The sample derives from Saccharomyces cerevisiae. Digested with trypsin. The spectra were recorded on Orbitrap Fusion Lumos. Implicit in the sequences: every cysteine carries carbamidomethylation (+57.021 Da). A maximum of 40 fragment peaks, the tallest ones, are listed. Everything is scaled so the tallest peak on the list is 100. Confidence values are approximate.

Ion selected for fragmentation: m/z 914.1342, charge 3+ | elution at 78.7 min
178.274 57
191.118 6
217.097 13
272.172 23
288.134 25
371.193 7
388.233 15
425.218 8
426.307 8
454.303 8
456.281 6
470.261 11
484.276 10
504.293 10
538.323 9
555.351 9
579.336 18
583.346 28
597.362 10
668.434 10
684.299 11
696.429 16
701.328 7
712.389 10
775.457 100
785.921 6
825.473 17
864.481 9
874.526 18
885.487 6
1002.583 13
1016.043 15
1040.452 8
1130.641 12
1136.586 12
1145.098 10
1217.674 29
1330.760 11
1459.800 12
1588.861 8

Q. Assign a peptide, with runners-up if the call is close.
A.
1. FSAFQECK(ac)IQELSQQVPVGHIPR, 90%

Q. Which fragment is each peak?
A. b2-H2O at 217.097 | y2 at 272.172 | b3-H2O at 288.134 | int(IQE) at 371.193 | y7++ at 388.233 | int(IQEL) at 484.276 | int(PVGHI) at 504.293 | y5 at 579.336 | y7 at 775.457 | y14-NH3++ at 785.921 | y8 at 874.526 | y9 at 1002.583 | y17++ at 1016.043 | b8 at 1040.452 | y10 at 1130.641 | y11 at 1217.674 | y12 at 1330.760 | y13 at 1459.800

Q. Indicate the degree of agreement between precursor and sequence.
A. The calculated m/z comes out at 914.1340, for an error of +0.2 ppm.

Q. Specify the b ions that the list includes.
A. b8.

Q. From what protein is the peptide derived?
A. DNA replication licensing factor MCM7 (MCM7, P38132), residues 307 to 329.

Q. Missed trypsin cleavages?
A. Zero missed sites.